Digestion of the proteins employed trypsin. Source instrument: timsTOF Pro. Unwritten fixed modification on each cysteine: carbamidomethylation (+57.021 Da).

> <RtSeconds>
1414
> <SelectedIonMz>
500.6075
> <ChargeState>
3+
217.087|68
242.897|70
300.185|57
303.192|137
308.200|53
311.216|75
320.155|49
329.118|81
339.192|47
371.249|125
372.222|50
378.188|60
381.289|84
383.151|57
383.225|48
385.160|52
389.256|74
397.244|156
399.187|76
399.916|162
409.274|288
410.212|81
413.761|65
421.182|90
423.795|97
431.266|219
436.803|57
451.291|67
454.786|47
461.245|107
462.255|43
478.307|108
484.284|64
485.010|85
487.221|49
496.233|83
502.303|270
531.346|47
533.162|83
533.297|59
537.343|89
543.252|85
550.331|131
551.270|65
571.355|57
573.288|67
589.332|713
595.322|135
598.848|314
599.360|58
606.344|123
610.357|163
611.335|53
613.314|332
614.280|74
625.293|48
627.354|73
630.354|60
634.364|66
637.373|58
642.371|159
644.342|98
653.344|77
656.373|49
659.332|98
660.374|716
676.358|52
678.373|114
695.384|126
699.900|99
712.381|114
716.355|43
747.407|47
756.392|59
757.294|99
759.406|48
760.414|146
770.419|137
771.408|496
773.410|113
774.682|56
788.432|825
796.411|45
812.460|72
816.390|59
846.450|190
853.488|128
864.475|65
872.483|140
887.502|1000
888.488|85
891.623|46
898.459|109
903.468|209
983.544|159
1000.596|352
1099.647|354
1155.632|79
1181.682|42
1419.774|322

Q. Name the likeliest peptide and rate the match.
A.
1. TDSPVIVQASAGARK: confident, 99%

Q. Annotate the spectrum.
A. 383.151 -> b4-18, 397.244 -> internal SPVI, 399.187 -> internal DSPV, 431.266 -> y4, 502.303 -> y5, 550.331 -> y11^2, 589.332 -> y6, 598.848 -> y12^2, 613.314 -> b6, 642.371 -> y13^2, 660.374 -> y7, 699.900 -> y14^2, 712.381 -> b7, 770.419 -> y8-18, 771.408 -> y8-17, 788.432 -> y8, 887.502 -> y9, 983.544 -> y10-17, 1000.596 -> y10, 1099.647 -> y11

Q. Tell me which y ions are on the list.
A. y4, y5, y6, y7, y8, y9, y10, y11, y12, y13 and y14.